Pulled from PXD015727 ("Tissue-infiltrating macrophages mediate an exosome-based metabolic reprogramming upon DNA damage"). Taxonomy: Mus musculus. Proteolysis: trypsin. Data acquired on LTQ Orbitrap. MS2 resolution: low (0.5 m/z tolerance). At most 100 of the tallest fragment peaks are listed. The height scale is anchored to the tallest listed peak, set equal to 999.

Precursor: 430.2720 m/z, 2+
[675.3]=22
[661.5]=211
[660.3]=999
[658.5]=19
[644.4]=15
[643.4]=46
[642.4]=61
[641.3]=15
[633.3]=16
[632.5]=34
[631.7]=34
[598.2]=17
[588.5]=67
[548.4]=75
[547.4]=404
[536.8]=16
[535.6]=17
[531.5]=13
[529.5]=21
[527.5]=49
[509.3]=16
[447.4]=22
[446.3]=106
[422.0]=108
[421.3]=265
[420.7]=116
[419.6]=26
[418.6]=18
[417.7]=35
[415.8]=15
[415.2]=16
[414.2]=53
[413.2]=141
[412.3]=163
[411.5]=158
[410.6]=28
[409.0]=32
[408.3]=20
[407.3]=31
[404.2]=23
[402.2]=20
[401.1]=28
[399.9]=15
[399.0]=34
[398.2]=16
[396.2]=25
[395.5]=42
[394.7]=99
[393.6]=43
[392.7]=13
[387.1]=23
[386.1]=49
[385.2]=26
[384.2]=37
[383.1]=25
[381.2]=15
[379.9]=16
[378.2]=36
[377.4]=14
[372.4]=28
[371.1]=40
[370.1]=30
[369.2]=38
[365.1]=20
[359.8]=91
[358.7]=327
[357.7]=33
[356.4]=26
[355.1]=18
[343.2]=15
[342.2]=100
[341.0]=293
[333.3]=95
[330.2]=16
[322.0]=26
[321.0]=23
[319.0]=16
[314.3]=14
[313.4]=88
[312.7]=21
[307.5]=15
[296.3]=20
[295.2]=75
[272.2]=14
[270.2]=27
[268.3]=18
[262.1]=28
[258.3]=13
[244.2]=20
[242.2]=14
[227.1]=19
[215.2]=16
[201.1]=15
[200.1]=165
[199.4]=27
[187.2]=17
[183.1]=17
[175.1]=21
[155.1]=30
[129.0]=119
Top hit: AKLTLASR, firm
Mods: none
Elemental formula: C37H70N12O11
Error: +0.9 ppm
Share of listed intensity explained: 45%
Bond coverage: 7 of 7
Source protein: Xanthine dehydrogenase/oxidase (Xdh, Q00519)
Residues: 372-379
Taxon: Mus musculus
Observed mass: 858.529 Da
Residues whose order the peaks leave open: none
Assigned peaks: 175.1 y1+ | 262.1 y2+ | 333.3 y3+ | 446.3 y4+ | 547.4 y5+ | 660.3 y6+ | 394.7 y7++ | 200.1 b2+ | 313.4 b3+ | 527.5 b5+ | 244.2 y2-H2O+ | 642.4 y6-H2O+ | 295.2 b3-H2O+ | 421.3 precursor-H2O++ | 447.4 y4+ 13C | 548.4 y5+ 13C | 661.5 y6+ 13C